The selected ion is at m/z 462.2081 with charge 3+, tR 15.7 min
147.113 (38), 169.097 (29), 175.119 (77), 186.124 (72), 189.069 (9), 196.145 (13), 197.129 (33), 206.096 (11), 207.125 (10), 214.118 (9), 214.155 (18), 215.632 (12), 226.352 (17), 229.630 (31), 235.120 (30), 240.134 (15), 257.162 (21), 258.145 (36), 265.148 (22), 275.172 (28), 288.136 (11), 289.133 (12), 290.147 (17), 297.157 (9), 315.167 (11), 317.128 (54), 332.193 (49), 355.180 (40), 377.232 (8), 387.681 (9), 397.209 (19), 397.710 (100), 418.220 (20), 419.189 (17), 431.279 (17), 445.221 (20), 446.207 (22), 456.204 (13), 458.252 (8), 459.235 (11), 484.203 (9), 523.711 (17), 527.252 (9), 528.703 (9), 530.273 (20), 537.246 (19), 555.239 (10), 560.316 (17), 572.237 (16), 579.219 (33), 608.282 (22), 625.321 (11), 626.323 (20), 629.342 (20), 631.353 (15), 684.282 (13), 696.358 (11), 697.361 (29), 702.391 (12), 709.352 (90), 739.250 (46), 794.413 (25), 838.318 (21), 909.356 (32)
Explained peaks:
mz,ion
175.12,y1
290.15,y2
419.19,y3
579.22,y4
739.25,y5
838.32,y6
909.36,y7
523.71,y8 2+
572.24,y9 2+
458.25,b4-H2O
459.24,b4-NH3
229.63,b4-H2O 2+
530.27,b5-NH3
265.15,b5-H2O 2+
629.34,b6-NH3
214.16,a2
456.20,p-H2O 3+
Peptide matches:
1. QLPHAVC[Carbamidomethyl]C[Carbamidomethyl]EDR - 99%
Modifications: carbamidomethylation on C7 and carbamidomethylation on C8; Monoisotopic mass: 1383.6024 Da; Precursor error: +0.1 ppm; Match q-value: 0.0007; Protein: Progranulin (GRN, P28799); Protein positions: 468-478; Organism: Homo sapiens; Order not shown by the fragments: Q1-L2

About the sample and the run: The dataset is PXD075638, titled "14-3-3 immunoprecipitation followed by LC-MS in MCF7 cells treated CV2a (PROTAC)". The sample material stems from Homo sapiens. Sample details: strain: MCF7; material: cells; extract: pan-14-3-3 immunoprecipitation. Proteolysis was carried out with trypsin. Instrument used: Orbitrap Exploris 480. Fragmentation used: HCD.